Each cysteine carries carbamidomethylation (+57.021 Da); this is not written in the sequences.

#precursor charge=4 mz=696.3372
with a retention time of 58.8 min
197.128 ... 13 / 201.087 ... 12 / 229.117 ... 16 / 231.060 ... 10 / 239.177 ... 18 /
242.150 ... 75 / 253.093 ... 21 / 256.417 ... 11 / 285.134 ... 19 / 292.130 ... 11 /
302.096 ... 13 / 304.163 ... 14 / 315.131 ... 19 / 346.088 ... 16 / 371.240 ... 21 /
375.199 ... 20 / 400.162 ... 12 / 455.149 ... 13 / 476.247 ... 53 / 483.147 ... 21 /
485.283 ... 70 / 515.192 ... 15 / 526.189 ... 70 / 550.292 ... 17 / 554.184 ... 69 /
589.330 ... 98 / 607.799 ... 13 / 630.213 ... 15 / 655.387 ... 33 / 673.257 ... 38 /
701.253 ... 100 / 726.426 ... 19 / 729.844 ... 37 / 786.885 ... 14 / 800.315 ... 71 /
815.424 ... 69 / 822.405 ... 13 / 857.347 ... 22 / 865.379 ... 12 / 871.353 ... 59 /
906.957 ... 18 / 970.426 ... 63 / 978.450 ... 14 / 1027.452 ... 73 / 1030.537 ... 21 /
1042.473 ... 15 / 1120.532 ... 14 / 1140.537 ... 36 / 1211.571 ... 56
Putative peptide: GLADDDHFVGLAIDEDRQPELTAER, probability 0.99
Modified residues: none | Intensity explained: 54% | Source protein: Flavodoxin 1 (fldA, P61951)
Peak labels: 304.16 is y2 | 375.20 is y3 | 476.25 is y4 | 589.33 is y5 | 815.42 is y7 | 550.29 is y9++ | 729.84 is y12++ | 906.96 is y16++ | 242.15 is b3 | 871.35 is b8 | 970.43 is b9 | 1027.45 is b10 | 1140.54 is b11 | 1211.57 is b12 | 201.09 is internal AE | 229.12 is internal ID | 231.06 is internal DD | 253.09 is internal DH | 285.13 is internal HF | 302.10 is internal ADD | 346.09 is internal DDD | 400.16 is internal DHF | 483.15 is internal DDDH | 515.19 is internal DDHF

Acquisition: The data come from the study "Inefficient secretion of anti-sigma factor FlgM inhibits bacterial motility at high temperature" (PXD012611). Sample organism: Escherichia coli. Experimental condition: run type: fraction series; material: cells; pool: peptides of all growth temperatures (37°C and 42°C); extract: high pH reversed-phase peptide fraction. The proteins were cleaved with trypsin. The instrument in this experiment was Q Exactive.